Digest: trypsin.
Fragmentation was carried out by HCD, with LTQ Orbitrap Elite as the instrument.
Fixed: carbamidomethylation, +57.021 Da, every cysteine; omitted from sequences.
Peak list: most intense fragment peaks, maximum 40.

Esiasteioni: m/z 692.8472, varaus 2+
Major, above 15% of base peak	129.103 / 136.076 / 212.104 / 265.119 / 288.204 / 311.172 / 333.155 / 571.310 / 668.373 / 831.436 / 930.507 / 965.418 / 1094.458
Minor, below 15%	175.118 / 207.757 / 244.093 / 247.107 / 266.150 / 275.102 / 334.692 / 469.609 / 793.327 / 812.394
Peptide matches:
1. ENPNVYPPADLR 99%
Mods: none | Theoretical neutral mass: 1383.6783 Da | Cleavages seen: 6 of 11 | Precursor neutral mass: 1383.680 Da | Stretches of unproven order: E1-N2, P3-N4, P7-D10
Annotation: 668.37 (y6) | 831.44 (y7) | 212.10 (int NP) | 311.17 (int PNV) | 930.51 (y8) | 288.20 (y2) | 136.08 (immonium Y) | 244.09 (b2) | 266.15 (int PPA) | 175.12 (y1) | 334.69 (y6^2)